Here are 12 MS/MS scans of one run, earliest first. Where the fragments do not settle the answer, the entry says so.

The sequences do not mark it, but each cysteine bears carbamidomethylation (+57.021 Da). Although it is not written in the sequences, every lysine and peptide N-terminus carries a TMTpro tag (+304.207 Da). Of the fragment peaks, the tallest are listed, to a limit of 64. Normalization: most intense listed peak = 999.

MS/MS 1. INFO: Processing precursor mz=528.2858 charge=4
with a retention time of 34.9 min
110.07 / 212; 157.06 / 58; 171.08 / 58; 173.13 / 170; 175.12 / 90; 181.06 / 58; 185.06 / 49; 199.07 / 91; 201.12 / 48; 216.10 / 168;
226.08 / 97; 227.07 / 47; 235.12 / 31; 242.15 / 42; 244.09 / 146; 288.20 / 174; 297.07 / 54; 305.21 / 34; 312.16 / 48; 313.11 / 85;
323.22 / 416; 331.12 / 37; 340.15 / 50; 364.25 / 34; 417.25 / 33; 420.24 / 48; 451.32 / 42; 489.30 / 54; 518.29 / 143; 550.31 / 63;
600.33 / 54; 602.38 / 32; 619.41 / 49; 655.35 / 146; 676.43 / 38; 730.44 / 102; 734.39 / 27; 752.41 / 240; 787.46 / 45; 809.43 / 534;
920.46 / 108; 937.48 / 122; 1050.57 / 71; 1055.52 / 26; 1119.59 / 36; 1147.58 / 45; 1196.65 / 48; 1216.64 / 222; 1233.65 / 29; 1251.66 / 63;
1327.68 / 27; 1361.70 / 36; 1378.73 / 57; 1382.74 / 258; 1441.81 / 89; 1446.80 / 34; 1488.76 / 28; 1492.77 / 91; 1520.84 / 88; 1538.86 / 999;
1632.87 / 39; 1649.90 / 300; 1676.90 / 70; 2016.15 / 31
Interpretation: NESLQPSLQGPHTELR, probability 0.99
Chemical formula: C84[13C]7H149N25[15N]2O30
Calculated monoisotopic mass: 2109.1139 Da
Source protein: Kelch-like protein 22 (Klhl22, D3ZZC3)
Measured neutral mass: 2109.114 Da
Annotated peaks:
- 175.12: y1
- 288.20: y2
- 417.25: y3
- 518.29: y4
- 655.35: y5
- 752.41: y6
- 809.43: y7
- 937.48: y8
- 1050.57: y9
- 734.39: y6-H2O
- 920.46: y8-NH3
- 1119.59: y10-H2O
- 1216.64: y11-H2O
- 110.07: Imm-H
- 305.21: whole tag

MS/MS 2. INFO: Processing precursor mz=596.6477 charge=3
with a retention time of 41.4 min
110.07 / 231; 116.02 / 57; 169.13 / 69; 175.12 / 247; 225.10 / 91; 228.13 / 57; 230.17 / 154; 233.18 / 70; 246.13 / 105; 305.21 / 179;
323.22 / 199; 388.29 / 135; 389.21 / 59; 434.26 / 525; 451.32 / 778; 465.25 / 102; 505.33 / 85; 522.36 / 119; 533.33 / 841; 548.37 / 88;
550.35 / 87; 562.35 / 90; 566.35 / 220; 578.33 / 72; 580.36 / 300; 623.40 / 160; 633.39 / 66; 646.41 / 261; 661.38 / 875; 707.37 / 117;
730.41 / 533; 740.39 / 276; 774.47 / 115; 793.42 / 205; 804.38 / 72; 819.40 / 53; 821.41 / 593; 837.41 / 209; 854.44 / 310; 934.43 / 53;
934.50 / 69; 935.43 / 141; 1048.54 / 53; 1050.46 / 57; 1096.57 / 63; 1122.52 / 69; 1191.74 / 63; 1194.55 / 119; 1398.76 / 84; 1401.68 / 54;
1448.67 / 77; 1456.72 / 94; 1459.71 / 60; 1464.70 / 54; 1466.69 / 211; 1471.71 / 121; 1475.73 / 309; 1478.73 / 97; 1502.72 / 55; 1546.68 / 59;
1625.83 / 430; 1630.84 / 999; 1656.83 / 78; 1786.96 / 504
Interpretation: EVQCINCEK, probability 0.99
Chemical formula: C62[13C]14H128N16[15N]4O24S2
Calculated monoisotopic mass: 1786.9203 Da
Source protein: RING finger and CHY zinc finger domain-containing protein 1 (Rchy1, A6KKB6)
Measured neutral mass: 1786.921 Da
Annotated peaks:
- 451.32: y1
- 580.36: y2
- 740.39: y3
- 854.44: y4
- 434.26: b1
- 533.33: b2
- 661.38: b3
- 821.41: b4
- 934.50: b5
- 1048.54: b6
- 562.35: y2-H2O
- 837.41: y4-NH3
- 804.38: b4-NH3
- 505.33: a2
- 633.39: a3
- 793.42: a4
- 228.13: internal-VQ
- 305.21: whole tag

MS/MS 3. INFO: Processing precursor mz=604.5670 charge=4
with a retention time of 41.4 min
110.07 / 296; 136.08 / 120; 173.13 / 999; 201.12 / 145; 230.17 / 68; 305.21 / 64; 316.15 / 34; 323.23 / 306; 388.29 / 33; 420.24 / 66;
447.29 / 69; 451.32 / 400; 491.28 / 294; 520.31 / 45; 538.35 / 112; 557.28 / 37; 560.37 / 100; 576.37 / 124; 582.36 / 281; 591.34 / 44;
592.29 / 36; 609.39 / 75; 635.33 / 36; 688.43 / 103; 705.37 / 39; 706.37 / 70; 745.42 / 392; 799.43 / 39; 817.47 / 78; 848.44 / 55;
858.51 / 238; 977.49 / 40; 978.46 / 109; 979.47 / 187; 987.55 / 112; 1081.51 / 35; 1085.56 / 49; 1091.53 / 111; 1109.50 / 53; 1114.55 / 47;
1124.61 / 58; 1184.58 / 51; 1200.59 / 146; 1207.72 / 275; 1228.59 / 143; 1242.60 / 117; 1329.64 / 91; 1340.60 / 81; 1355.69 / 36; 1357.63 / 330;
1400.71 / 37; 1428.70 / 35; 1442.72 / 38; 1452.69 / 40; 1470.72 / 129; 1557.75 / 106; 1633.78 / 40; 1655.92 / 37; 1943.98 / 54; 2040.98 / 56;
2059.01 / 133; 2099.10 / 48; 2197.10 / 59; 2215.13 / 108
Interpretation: SLDGASVNENHEIYMK, probability 0.90
Chemical formula: C92[13C]14H169N23[15N]4O34S
Calculated monoisotopic mass: 2414.2397 Da
Source protein: Erythrocyte membrane protein band 4.1-like 3 (Epb41l3, A6KF70)
Measured neutral mass: 2414.239 Da
Annotated peaks:
- 451.32: y1
- 582.36: y2
- 745.42: y3
- 858.51: y4
- 987.55: y5
- 1124.61: y6
- 1428.70: b11
- 1557.75: b12
- 1400.71: a11
- 110.07: Imm-H
- 136.08: Imm-Y
- 305.21: whole tag

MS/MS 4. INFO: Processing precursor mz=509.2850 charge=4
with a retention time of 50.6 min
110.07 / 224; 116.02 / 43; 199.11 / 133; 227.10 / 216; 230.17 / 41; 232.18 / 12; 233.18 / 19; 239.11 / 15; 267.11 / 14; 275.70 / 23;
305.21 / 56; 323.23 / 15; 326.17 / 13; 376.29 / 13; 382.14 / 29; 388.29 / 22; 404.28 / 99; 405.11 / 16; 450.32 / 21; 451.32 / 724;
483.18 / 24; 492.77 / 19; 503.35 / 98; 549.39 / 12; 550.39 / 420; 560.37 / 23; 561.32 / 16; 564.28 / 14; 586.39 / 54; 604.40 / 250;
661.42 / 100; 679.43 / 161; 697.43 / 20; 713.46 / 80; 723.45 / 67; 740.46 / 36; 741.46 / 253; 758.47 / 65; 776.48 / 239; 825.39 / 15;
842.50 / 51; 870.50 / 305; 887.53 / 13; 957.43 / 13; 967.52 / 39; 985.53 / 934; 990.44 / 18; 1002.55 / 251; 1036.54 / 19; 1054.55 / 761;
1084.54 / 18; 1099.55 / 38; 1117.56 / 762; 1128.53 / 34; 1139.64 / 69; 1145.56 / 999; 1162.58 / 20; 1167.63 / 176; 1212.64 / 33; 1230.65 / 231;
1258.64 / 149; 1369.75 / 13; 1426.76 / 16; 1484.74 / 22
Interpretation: VVTHEDCIPEVK, probability 0.99
Chemical formula: C77[13C]14H150N18[15N]4O27S
Calculated monoisotopic mass: 2033.1113 Da
Source protein: Inositol 1,4,5-trisphosphate-gated calcium channel ITPR1 (Itpr1, P29994)
Measured neutral mass: 2033.111 Da
Annotated peaks:
- 451.32: y1
- 550.39: y2
- 275.70: y2 2+
- 679.43: y3
- 776.48: y4
- 404.28: b1
- 503.35: b2
- 604.40: b3
- 741.46: b4
- 870.50: b5
- 985.53: b6
- 1145.56: b7
- 1258.64: b8
- 1484.74: b10
- 661.42: y3-H2O
- 758.47: y4-H2O
- 586.39: b3-H2O
- 723.45: b4-H2O
- 967.52: b6-H2O
- 564.28: b7-H2O 2+
- 376.29: a1
- 713.46: a4
- 842.50: a5
- 1117.56: a7
- 1230.65: a8
- 199.11: internal-PE-CO
- 227.10: internal-PE
- 239.11: internal-TH
- 267.11: internal-HE
- 326.17: internal-PEV
- 382.14: internal-HED
- 405.11: internal-EDC
- 483.18: internal-THED
- 110.07: Imm-H
- 305.21: whole tag

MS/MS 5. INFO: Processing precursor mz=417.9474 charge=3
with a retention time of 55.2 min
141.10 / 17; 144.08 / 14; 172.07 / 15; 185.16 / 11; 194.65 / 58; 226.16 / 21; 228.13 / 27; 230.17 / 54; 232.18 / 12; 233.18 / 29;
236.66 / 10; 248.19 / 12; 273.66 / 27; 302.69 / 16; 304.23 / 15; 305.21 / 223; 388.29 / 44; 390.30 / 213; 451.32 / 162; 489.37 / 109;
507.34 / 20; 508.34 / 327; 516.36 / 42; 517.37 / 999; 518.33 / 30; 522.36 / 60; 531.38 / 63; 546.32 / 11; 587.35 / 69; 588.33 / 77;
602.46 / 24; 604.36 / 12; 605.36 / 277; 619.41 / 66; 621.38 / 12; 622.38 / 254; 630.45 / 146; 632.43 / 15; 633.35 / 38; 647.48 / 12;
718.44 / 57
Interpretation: VLGGLGK, probability 0.60; else VLAAAAK, probability 0.10
Measured neutral mass: 1250.820 Da
Annotated peaks (first sequence):
- 451.32: y1
- 226.16: y1 2+
- 508.34: y2
- 517.37: b2
- 718.44: y5-NH3
- 489.37: a2
- 228.13: internal-LGG
- 305.21: whole tag

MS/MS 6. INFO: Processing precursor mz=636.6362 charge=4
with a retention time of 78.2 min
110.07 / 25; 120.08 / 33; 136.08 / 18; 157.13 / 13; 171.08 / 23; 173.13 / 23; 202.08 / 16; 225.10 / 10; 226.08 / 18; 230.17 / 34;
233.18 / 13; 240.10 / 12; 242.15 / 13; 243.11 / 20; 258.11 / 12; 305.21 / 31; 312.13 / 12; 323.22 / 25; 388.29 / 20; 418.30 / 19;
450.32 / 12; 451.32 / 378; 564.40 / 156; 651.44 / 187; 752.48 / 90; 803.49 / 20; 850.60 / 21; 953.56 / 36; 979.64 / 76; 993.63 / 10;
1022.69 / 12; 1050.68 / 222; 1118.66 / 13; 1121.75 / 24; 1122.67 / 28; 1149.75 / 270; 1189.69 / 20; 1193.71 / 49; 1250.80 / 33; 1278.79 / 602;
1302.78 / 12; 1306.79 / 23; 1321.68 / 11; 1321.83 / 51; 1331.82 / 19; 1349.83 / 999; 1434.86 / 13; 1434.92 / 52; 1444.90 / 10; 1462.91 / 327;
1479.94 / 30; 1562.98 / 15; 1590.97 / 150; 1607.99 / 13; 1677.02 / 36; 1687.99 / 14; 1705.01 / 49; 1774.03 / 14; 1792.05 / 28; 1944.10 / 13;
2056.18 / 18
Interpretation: LKEAVEAIQNSTSIK, probability 0.99
Chemical formula: C94[13C]21H198N22[15N]6O34
Calculated monoisotopic mass: 2542.5152 Da
Source protein: Cullin-4B (Cul4b, A6JMK5)
Measured neutral mass: 2542.516 Da
Annotated peaks:
- 451.32: y1
- 564.40: y2
- 651.44: y3
- 752.48: y4
- 953.56: y6
- 418.30: b1
- 850.60: b2
- 979.64: b3
- 1050.68: b4
- 1149.75: b5
- 1278.79: b6
- 1349.83: b7
- 1462.91: b8
- 1590.97: b9
- 1705.01: b10
- 1792.05: b11
- 1331.82: b7-H2O
- 1444.90: b8-H2O
- 1687.99: b10-NH3
- 1774.03: b11-H2O
- 1022.69: a4
- 1121.75: a5
- 1250.80: a6
- 1321.83: a7
- 1434.92: a8
- 1562.98: a9
- 1677.02: a10
- 202.08: internal-NS
- 242.15: internal-IQ
- 243.11: internal-QN
- 305.21: whole tag

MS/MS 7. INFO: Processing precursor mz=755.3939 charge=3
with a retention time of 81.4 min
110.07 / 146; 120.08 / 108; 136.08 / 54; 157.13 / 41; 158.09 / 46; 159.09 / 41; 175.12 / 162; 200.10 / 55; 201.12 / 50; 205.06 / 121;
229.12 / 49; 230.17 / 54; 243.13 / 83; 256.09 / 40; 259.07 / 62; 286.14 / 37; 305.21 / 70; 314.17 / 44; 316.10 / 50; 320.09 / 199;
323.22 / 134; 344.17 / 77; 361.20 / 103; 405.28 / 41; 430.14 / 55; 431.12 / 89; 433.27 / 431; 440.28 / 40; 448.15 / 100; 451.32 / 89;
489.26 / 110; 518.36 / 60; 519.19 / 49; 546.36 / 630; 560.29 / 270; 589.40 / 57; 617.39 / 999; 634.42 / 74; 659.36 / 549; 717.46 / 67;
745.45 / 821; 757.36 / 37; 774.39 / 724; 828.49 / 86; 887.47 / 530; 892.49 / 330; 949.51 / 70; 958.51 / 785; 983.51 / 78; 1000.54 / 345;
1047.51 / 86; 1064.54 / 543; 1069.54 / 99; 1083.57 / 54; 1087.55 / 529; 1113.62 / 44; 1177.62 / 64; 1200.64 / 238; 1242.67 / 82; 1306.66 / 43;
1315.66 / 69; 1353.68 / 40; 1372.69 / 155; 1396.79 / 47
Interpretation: QLAQM[Oxidation]GDLEAIDVAQWR, probability 0.99
Chemical formula: C92[13C]7H159N25[15N]2O31S
Calculated monoisotopic mass: 2263.1592 Da
Source protein: ADP-ribosylhydrolase ARH1 (Adprh, Q02589)
Measured neutral mass: 2263.160 Da
Annotated peaks:
- 175.12: y1
- 361.20: y2
- 489.26: y3
- 560.29: y4
- 659.36: y5
- 774.39: y6
- 887.47: y7
- 958.51: y8
- 1087.55: y9
- 1200.64: y10
- 1315.66: y11
- 1372.69: y12
- 433.27: b1
- 546.36: b2
- 617.39: b3
- 745.45: b4
- 892.49: b5
- 949.51: b6
- 1064.54: b7
- 1177.62: b8
- 1306.66: b9
- 158.09: y1-NH3
- 344.17: y2-NH3
- 757.36: y6-NH3
- 1069.54: y9-H2O
- 828.49: b5-CH4SO
- 1000.54: b7-CH4SO
- 1047.51: b7-NH3
- 1113.62: b8-CH4SO
- 1242.67: b9-CH4SO
- 405.28: a1
- 518.36: a2
- 589.40: a3
- 717.46: a4
- 200.10: internal-AQ
- 201.12: internal-DL-CO
- 205.06: internal-M[Oxidation]G
- 229.12: internal-DL
- 243.13: internal-LE
- 286.14: internal-GDL
- 314.17: internal-LEA
- 320.09: internal-M[Oxidation]GD
- 448.15: internal-QM[Oxidation]GD
- 159.09: Imm-W
- 305.21: whole tag

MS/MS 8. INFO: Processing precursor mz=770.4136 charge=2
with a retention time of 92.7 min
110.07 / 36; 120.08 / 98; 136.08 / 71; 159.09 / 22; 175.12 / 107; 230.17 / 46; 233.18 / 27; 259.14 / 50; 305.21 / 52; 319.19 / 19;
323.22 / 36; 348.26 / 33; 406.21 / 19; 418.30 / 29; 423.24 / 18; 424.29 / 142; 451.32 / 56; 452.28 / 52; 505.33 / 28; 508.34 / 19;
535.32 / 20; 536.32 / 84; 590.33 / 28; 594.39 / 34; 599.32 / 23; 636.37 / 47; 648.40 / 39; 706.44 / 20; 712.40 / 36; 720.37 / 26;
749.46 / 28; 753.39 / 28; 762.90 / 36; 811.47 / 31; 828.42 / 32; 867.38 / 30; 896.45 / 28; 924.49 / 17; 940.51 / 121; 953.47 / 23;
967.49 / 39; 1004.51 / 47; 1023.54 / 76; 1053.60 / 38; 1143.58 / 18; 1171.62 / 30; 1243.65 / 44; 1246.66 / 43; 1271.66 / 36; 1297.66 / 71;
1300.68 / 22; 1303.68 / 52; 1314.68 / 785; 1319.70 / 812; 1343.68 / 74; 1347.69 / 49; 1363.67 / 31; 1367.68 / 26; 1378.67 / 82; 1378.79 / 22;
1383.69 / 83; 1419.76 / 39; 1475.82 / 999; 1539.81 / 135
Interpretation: FM[Oxidation]IYELFTR, probability 0.99
Chemical formula: C67[13C]7H111N13[15N]2O18S
Calculated monoisotopic mass: 1538.8128 Da
Source protein: Phosphodiesterase (Pde1a, A0A8I5Y792)
Measured neutral mass: 1538.813 Da
Annotated peaks:
- 175.12: y1
- 423.24: y3
- 536.32: y4
- 828.42: y6
- 452.28: b1
- 599.32: b2
- 712.40: b3
- 1004.51: b5
- 259.14: y2-NH3
- 406.21: y3-NH3
- 924.49: y7-NH3
- 535.32: b2-CH4SO
- 648.40: b3-CH4SO
- 811.47: b4-CH4SO
- 940.51: b5-CH4SO
- 1053.60: b6-CH4SO
- 1246.66: b7-H2O
- 1347.69: b8-H2O
- 424.29: a1
- 1539.81: precursor
- 120.08: Imm-F
- 136.08: Imm-Y
- 305.21: whole tag

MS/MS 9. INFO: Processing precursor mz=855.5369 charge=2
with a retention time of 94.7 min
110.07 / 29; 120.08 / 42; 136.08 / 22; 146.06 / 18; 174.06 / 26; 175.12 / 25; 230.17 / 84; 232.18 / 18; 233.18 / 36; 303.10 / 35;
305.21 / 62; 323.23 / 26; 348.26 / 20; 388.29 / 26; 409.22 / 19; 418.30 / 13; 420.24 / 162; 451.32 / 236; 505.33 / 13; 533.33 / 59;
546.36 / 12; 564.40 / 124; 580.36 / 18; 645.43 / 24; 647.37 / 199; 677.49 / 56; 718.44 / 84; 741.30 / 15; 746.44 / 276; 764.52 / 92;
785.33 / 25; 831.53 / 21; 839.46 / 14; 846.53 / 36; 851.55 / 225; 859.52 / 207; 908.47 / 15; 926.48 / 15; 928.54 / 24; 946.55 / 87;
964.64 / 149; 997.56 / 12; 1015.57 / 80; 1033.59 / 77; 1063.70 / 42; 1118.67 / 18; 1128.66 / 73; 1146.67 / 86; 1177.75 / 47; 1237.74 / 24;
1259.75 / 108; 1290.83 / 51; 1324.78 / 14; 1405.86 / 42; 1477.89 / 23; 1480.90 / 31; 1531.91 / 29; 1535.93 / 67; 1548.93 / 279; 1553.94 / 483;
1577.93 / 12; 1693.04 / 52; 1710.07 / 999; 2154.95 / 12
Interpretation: DLNVISSLLK, probability 0.99
Chemical formula: C65[13C]14H138N14[15N]4O22
Calculated monoisotopic mass: 1709.0584 Da
Measured neutral mass: 1709.059 Da
Annotated peaks:
- 451.32: y1
- 564.40: y2
- 677.49: y3
- 764.52: y4
- 851.55: y5
- 964.64: y6
- 1063.70: y7
- 1177.75: y8
- 1290.83: y9
- 420.24: b1
- 533.33: b2
- 647.37: b3
- 746.44: b4
- 859.52: b5
- 946.55: b6
- 1033.59: b7
- 1146.67: b8
- 1259.75: b9
- 928.54: b6-H2O
- 1015.57: b7-H2O
- 1128.66: b8-H2O
- 505.33: a2
- 718.44: a4
- 1118.67: a8
- 846.53: precursor-H2O 2+
- 1710.07: precursor
- 305.21: whole tag

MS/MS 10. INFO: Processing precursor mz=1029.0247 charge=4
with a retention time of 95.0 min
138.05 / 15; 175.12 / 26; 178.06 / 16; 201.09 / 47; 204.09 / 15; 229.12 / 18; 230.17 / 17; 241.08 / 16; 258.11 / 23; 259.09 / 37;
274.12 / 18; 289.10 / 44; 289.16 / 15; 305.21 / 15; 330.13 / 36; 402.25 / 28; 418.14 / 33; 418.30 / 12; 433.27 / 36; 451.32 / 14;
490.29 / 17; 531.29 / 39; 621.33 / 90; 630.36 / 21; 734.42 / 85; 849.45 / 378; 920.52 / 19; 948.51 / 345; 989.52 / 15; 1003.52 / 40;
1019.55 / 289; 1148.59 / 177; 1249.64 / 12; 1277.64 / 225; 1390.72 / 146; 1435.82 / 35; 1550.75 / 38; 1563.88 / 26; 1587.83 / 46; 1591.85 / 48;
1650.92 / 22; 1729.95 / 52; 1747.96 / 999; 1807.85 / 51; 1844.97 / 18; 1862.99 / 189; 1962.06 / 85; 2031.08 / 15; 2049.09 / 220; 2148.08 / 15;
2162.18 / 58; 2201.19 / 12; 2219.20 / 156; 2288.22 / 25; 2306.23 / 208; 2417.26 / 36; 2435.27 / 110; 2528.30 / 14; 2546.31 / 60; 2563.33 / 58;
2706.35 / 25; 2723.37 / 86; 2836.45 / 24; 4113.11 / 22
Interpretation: QGMLDVAEELCQESGLSVDPSQKEPFVELNR, probability 0.99
Chemical formula: C164[13C]14H288N42[15N]4O60S2
Calculated monoisotopic mass: 4112.0691 Da
Measured neutral mass: 4112.070 Da
Annotated peaks:
- 175.12: y1
- 289.16: y2
- 402.25: y3
- 531.29: y4
- 630.36: y5
- 1003.52: y8
- 1435.82: y9
- 1563.88: y10
- 1650.92: y11
- 1747.96: y12
- 1862.99: y13
- 1962.06: y14
- 2049.09: y15
- 2162.18: y16
- 2219.20: y17
- 2306.23: y18
- 2435.27: y19
- 2563.33: y20
- 2723.37: y21
- 2836.45: y22
- 433.27: b1
- 490.29: b2
- 621.33: b3
- 734.42: b4
- 849.45: b5
- 948.51: b6
- 1019.55: b7
- 1148.59: b8
- 1277.64: b9
- 1390.72: b10
- 1550.75: b11
- 1807.85: b13
- 1729.95: y12-H2O
- 1844.97: y13-H2O
- 2031.08: y15-H2O
- 2201.19: y17-H2O
- 2288.22: y18-H2O
- 2417.26: y19-H2O
- 2546.31: y20-NH3
- 2706.35: y21-NH3
- 920.52: a6
- 1249.64: a9
- 201.09: internal-AE
- 229.12: internal-LD
- 241.08: internal-EE-H2O
- 258.11: internal-QE
- 259.09: internal-EE
- 274.12: internal-LC
- 289.10: internal-CQ
- 330.13: internal-AEE
- 418.14: internal-CQE
- 305.21: whole tag

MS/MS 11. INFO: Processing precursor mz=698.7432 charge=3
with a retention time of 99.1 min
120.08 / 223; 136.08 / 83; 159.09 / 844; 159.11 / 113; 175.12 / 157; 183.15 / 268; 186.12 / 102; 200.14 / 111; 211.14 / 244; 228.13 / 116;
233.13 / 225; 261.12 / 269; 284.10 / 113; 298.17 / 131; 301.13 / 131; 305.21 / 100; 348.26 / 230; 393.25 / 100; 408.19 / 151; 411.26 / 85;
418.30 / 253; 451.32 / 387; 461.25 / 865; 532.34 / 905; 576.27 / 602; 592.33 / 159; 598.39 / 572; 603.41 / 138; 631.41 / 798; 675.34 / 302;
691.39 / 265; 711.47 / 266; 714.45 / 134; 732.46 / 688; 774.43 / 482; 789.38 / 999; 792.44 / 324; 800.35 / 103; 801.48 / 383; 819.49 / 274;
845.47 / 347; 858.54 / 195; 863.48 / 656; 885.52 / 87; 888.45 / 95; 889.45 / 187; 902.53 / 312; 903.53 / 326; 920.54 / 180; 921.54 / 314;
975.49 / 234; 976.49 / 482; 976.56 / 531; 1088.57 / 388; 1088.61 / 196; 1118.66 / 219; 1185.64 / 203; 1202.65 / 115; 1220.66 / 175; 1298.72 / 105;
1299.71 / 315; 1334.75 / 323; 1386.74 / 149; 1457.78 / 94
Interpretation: TEGVTALPYFLFK, probability 0.99
Chemical formula: C89[13C]14H158N16[15N]4O25
Calculated monoisotopic mass: 2093.2058 Da
Source protein: Ubiquitin-like modifier-activating enzyme ATG7 (Atg7, Q641Y5)
Measured neutral mass: 2093.208 Da
Annotated peaks:
- 451.32: y1
- 598.39: y2
- 711.47: y3
- 858.54: y4
- 1118.66: y6
- 592.33: b3
- 691.39: b4
- 792.44: b5
- 863.48: b6
- 976.56: b7
- 774.43: b5-H2O
- 845.47: b6-H2O
- 408.19: internal-PYF
- 120.08: Imm-F
- 136.08: Imm-Y
- 305.21: whole tag

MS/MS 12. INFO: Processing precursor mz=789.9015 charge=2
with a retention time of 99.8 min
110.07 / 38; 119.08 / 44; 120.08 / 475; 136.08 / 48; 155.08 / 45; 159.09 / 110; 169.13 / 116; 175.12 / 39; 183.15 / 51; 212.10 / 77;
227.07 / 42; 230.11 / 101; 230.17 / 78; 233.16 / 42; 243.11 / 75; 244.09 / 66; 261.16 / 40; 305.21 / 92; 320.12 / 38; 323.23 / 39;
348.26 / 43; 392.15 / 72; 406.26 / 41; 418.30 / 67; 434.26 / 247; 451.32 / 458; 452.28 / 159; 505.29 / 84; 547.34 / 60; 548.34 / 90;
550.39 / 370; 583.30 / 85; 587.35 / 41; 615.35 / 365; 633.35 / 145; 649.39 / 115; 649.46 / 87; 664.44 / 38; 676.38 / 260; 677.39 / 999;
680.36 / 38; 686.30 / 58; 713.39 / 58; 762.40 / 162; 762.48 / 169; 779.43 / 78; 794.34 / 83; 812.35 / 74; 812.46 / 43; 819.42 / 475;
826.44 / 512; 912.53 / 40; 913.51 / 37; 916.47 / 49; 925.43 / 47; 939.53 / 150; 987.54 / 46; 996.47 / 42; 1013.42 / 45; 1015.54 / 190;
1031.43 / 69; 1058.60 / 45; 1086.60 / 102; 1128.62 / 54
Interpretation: FYPNLFMTQN, probability 0.95
Chemical formula: C68[13C]7H108N14[15N]2O19S
Calculated monoisotopic mass: 1577.7873 Da
Measured neutral mass: 1577.788 Da
Annotated peaks:
- 452.28: b1
- 615.35: b2
- 826.44: b4
- 939.53: b5
- 1086.60: b6
- 243.11: y2-H2O
- 244.09: y2-NH3
- 587.35: a2
- 1058.60: a6
- 120.08: Imm-F
- 136.08: Imm-Y
- 305.21: whole tag

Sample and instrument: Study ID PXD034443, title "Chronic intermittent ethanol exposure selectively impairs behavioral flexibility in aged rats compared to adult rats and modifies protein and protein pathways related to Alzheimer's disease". Sample origin: Rattus norvegicus. The sample: material: hippocampus; time: young adult (8 weeks old at start); tmt mix: ethanol gavage and water gavage rats; fraction: 19. Protease: trypsin. Spectra from Q Exactive HF.